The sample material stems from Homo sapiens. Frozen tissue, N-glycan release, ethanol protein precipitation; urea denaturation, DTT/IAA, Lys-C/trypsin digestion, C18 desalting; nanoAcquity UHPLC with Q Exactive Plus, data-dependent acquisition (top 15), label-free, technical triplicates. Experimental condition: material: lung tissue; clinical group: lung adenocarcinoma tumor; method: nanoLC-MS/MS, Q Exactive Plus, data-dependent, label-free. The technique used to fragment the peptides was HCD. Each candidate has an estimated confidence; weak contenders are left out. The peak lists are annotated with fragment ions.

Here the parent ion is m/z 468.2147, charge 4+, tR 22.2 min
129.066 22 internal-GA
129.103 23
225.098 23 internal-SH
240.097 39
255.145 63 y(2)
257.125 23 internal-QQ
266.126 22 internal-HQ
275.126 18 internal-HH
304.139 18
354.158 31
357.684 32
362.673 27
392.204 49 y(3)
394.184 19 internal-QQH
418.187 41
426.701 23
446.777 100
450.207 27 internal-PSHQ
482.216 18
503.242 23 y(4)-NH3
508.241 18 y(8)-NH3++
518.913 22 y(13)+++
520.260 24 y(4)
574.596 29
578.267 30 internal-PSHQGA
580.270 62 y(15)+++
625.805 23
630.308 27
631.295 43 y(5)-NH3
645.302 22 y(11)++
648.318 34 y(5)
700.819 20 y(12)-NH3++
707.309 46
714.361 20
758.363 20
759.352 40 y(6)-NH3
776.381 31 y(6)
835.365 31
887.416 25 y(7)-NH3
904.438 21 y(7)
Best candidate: MPSHQGAEQQQQQHHV (confidence 99%)
Modifications: none
Chemical formula: C76H116N28O26S
Calculated mass: 1868.8336 Da
Precursor mass error: -2.1 ppm
Source protein: Protein transport protein Sec31A (SEC31A, O94979)
Residues whose order the peaks leave open: P2-S3, H4-Q5, G6-Q9, H15-V16